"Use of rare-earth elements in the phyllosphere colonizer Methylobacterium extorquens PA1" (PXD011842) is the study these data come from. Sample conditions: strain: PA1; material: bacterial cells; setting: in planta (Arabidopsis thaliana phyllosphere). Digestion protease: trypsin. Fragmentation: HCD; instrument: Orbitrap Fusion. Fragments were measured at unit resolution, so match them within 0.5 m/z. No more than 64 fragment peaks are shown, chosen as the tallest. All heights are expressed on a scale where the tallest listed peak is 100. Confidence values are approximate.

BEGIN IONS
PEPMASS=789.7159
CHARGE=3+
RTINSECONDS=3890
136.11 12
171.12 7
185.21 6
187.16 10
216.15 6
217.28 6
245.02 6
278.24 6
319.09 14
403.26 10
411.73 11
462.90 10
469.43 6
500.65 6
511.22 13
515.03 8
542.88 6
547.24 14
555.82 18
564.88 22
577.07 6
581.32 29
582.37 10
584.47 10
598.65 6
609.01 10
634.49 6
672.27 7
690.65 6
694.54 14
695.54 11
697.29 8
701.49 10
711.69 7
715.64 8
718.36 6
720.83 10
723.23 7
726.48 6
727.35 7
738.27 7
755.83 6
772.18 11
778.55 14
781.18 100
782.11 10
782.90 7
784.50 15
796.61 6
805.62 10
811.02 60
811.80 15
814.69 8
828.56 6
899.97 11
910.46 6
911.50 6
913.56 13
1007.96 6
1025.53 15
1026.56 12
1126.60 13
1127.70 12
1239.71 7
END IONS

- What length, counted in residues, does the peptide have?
  It has 22 residues.

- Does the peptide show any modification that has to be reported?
  No.

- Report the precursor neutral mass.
  By the relation M = (m/z − 1.00728) × 3, M is 2366.126 Da.

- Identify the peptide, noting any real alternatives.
  - VSSEPKDAVNTLTDESLFDGSR	very high, 99%

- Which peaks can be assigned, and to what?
  187.16 is b2; 319.09 is y3; 403.26 is b4; 555.82 is b11-H2O++; 564.88 is b11++; 581.32 is y5; 582.37 is y5 isotope; 694.54 is y6; 726.48 is b7-NH3; 828.56 is b16-H2O++; 910.46 is y8; 913.56 is b9; 1025.53 is y9; 1026.56 is y9 isotope; 1126.60 is y10; 1239.71 is y11

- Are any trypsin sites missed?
  No cut occurred after K6, so the count is 1.

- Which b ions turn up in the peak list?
  b2, b4, b9 and b11.

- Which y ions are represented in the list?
  y3, y5, y6, y8, y9, y10 and y11.